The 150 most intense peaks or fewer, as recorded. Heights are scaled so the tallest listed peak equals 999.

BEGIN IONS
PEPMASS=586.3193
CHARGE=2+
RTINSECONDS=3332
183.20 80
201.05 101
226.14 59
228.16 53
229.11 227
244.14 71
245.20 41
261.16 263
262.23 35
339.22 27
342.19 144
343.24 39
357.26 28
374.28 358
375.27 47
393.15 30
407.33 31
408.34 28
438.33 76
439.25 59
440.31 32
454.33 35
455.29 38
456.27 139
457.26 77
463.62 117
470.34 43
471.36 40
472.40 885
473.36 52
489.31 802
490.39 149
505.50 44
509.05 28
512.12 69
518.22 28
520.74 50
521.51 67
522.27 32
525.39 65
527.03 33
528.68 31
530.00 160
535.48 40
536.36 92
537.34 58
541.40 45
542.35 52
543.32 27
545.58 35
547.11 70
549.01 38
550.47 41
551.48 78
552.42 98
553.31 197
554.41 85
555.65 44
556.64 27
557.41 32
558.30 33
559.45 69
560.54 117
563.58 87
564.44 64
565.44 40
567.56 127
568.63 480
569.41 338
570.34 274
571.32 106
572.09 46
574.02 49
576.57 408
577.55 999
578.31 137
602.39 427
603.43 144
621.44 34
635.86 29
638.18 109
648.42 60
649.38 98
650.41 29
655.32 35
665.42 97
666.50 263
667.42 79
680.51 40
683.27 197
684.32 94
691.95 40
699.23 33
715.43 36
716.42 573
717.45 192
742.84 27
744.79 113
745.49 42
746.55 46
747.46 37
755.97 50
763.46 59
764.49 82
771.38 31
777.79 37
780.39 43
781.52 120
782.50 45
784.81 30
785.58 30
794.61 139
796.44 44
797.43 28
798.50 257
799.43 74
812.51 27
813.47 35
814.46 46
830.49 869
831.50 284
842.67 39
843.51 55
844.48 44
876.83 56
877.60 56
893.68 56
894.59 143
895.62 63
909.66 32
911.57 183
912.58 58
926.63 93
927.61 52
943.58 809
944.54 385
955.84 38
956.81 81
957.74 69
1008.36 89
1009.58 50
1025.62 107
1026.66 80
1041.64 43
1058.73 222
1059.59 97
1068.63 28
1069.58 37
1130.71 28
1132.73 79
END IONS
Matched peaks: y2 = 261.16; y3 = 374.28; y4 = 489.31; y5 = 602.39; y6 = 716.42; y7 = 830.49; y8 = 943.58; y8^2+ = 472.40; y9 = 1058.73; y9^2+ = 530.00; b2 = 229.11; b3 = 342.19; b4 = 456.27; b6 = 683.27; b7 = 798.50; b8 = 911.57; b9 = 1025.62; y2-NH3 = 244.14; y3-NH3 = 357.26; y7-H2O = 812.51; y7-NH3 = 813.47; b4-H2O = 438.33; b5-H2O = 552.42; b5-NH3 = 553.31; b6-H2O = 665.42; b7-H2O = 780.39; b8-NH3 = 894.59; parent-H2O^2+ = 577.55; y3 13C = 375.27; y4 13C = 490.39; b5-NH3 13C = 554.41; y5 13C = 603.43; b6 13C = 684.32; y6 13C = 717.45; b7 13C = 799.43; y7 13C = 831.50; b8-NH3 13C = 895.62; b8 13C = 912.58; y8 13C = 944.54; b9 13C = 1026.66; y9 13C = 1059.59
ID: LDLNNLDINK, near certain, 99%
Mods: none
Precursor error: -0.3 ppm
Matched intensity: 58%
Cleavages seen: 9 of 9
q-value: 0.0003
Observed mass: 1170.624 Da
Order not fixed by the main ion series: none

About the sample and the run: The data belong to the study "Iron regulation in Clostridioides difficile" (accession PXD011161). The analysed material came from Clostridioides difficile 050-P50-2011. The study examines how Clostridioides difficile adapts to iron limitation and what role the ferric uptake regulator Fur plays, using transcriptomics, proteomics and metabolomics. Wild type and a fur mutant were grown in minimal medium with low (0.2 µM) or high (15 µM) iron and harvested in exponential phase. Sample details: material: cells (cytoplasmic proteome); genotype: wild type; treatment: high iron; dose: 15 µM iron; time: exponential growth phase; medium: Clostridium difficile minimal medium (CDMM). The enzyme used for digestion was trypsin. Spectra from LTQ Orbitrap Elite, fragmentation method CID. Fragment tolerance: 0.5 m/z.